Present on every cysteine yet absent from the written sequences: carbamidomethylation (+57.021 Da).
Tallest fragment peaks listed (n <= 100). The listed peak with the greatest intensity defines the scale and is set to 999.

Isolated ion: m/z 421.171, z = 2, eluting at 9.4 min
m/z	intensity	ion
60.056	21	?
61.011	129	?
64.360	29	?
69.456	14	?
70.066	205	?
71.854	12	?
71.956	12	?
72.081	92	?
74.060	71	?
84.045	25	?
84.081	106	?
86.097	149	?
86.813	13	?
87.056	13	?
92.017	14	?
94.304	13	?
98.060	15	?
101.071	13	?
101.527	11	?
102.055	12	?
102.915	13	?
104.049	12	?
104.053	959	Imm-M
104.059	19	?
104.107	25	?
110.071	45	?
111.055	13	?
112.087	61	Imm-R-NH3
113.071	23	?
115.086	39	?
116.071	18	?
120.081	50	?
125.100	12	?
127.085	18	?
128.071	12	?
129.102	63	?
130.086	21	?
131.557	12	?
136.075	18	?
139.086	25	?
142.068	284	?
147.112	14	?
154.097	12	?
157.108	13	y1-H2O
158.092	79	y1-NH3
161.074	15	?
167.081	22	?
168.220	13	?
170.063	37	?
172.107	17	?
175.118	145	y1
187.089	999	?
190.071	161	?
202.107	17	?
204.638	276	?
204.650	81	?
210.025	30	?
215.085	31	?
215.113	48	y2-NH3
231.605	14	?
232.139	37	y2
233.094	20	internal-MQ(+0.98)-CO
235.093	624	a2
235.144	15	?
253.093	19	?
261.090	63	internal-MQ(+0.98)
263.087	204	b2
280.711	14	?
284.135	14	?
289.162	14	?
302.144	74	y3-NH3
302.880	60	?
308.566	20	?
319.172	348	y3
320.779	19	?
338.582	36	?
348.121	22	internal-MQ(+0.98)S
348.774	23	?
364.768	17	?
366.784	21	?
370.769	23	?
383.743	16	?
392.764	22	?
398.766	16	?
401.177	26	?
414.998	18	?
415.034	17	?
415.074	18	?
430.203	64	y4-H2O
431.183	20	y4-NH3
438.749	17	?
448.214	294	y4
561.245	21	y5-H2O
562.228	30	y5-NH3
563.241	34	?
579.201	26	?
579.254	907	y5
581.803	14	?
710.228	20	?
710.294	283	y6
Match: MMMQ(+0.98)SGR
Match confidence: very high
Also possible: none
Elemental formula: C31H56N10O11S3 | Calculated mass: 840.3292 Da | Intensity explained: 52% | Bonds covered: 6 of 6 | Neutral mass: 840.327 Da | Order not shown by the fragments: none

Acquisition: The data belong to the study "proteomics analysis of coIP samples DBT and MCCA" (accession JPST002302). Sampled organism(s): Mus musculus. Sample details: genotype: wild type; treatment: IgG control pull-down. The proteins were cleaved with trypsin. The spectra come from Q Exactive, and fragmentation was by HCD.